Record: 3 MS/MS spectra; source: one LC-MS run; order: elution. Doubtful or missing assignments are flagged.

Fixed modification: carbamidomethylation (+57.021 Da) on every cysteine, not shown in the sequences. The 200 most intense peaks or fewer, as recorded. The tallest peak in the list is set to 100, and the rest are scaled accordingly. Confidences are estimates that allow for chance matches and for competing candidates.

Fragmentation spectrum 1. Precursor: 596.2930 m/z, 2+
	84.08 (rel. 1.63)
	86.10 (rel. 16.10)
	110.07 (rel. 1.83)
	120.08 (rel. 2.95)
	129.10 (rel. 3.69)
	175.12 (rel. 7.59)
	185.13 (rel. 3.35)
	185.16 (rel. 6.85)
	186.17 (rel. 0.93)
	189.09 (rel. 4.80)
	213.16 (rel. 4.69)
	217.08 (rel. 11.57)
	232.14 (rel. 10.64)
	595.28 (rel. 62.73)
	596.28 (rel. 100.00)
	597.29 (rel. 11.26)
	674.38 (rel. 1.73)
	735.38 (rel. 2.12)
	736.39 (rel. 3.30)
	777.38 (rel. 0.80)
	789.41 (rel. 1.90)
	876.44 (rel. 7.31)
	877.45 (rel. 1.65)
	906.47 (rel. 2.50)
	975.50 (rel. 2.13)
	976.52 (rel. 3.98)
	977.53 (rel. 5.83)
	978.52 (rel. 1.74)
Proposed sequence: SEVSDGESLLR, probability 0.90
Precursor error: -5.4 ppm; Share of listed intensity explained: 19%; Organism: Pseudomonas putida; Order taken from the database: S1-E2, G6-L10
Peak labels: 86.10 -> imm. L/I | 175.12 -> y(1) | 189.09 -> a(2) | 217.08 -> b(2) | 674.38 -> y(6) | 789.41 -> y(7) | 876.44 -> y(8) | 877.45 -> y(8) M+1 | 975.50 -> y(9)

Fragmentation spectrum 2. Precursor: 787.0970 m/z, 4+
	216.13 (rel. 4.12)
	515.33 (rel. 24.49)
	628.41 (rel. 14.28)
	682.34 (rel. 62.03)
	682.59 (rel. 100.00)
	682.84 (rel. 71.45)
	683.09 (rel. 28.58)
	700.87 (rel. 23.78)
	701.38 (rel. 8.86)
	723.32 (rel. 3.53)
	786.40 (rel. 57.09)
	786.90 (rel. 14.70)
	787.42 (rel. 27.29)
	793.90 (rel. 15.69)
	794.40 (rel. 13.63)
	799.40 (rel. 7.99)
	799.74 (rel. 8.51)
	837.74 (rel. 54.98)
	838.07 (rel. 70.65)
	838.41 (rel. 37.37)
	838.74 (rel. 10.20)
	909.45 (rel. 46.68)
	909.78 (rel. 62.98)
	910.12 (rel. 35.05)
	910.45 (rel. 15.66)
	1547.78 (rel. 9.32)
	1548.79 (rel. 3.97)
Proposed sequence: not identified

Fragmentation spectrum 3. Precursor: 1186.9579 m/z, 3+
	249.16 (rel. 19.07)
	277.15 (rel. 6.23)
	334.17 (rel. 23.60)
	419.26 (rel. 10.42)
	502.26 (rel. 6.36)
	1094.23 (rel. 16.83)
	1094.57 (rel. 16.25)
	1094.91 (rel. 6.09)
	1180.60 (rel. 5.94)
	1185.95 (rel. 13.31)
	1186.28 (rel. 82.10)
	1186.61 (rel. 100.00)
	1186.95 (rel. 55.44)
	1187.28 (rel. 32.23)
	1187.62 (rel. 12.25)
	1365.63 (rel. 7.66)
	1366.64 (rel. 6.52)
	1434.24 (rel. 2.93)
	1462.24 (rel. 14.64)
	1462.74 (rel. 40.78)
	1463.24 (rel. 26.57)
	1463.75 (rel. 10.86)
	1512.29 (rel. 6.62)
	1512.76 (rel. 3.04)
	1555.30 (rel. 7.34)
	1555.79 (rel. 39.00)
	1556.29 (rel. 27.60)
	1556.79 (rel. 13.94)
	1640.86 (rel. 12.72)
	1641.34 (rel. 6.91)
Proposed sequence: no reliable match

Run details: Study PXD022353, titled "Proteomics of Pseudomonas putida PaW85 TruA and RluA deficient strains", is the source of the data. Biological source: Pseudomonas putida KT2440. Experimental condition: strain: PaW85 (KT2440 isogenic); material: whole cells; genotype: rluA deletion; medium: M9 glucose + casamino acids; time: mid-log phase. The proteins had been digested by trypsin. Instrument = LTQ Orbitrap XL.